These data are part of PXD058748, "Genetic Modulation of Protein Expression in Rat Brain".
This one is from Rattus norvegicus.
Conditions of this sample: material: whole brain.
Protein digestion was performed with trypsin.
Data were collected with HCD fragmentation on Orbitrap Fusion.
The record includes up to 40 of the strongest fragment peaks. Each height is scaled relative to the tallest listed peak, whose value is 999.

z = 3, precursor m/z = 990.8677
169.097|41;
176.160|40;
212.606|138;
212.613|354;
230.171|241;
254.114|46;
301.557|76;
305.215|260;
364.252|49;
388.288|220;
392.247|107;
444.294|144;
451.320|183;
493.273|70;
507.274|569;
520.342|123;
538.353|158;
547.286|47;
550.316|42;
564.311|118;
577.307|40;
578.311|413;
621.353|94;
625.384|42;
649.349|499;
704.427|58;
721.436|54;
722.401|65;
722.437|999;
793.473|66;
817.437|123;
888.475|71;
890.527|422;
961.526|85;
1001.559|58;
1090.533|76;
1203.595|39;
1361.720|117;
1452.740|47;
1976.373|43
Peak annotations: 169.097 int. AP, 305.215 tag ion, 364.252 a1+, 392.247 b1+, 451.320 y1+, 507.274 b2+, 520.342 y2-H2O+, 538.353 y2+, 550.316 a3+, 578.311 b3+, 621.353 a4+, 625.384 y3+, 649.349 b4+, 704.427 y4-H2O+, 722.401 int. SDSK[TMTpro], 722.437 y4+, 793.473 y5+, 817.437 b6+, 888.475 b7+, 890.527 y6+, 1001.559 y7-H2O+, 1090.533 b9+, 1361.720 y11+
Sequence: [TMTpro]-SDAAPAASDSK[TMTpro]PSSAEPAPSSK[TMTpro]
Match confidence: 99%
Modifications: a TMTpro tag on the N-terminus, a TMTpro tag on K11 and a TMTpro tag on K22
Formula: C108[13C]21H211N27[15N]6O45
Bonds covered: 14 of 21
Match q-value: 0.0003
Protein: Brain abundant, membrane attached signal protein 1 (Basp1, A0ABK0LPS0)
Protein's organism: Rattus norvegicus
Precursor neutral mass: 2969.581 Da